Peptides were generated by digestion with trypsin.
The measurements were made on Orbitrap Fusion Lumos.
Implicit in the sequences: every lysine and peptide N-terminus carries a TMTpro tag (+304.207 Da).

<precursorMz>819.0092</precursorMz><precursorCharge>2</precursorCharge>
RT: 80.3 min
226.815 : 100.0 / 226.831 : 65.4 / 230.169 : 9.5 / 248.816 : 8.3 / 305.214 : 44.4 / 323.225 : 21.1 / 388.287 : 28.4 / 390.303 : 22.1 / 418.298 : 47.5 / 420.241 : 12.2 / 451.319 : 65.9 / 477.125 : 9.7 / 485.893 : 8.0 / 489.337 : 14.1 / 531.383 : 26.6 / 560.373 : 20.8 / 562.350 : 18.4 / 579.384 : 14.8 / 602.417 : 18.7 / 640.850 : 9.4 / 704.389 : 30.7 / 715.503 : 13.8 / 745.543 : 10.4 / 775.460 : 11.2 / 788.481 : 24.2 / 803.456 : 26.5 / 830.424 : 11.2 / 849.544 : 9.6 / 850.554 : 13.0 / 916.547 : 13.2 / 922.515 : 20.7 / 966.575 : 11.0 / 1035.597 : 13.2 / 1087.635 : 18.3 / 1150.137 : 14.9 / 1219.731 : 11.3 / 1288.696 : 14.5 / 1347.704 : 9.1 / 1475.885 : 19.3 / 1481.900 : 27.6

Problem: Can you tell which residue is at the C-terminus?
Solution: Lysine [K].

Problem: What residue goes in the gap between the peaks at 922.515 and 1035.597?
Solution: Measured gap 113.082 versus residue mass 113.084: a match to leucine or isoleucine (L/I).

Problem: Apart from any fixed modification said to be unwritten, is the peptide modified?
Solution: No, none to report.

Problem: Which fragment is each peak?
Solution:
| m/z | ion |
|---|---|
| 451.319 | y1 |
| 922.515 | y5 |
| 1035.597 | y6 |
| 1219.731 | y8 |
| 418.298 | b1 |
| 531.383 | b2 |
| 602.417 | b3 |
| 715.503 | b4 |
| 1087.635 | b7 |
| 775.460 | y4-H2O |
| 390.303 | a1 |
| 305.214 | whole tag |

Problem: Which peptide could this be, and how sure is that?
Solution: LLALENEVK, probability 99%

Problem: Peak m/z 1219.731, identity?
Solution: The peak at m/z 1219.731 belongs to y8, i.e. the last 8 residues (LALENEVK), charge 1+.

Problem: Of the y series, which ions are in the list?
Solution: y1, y5, y6 and y8.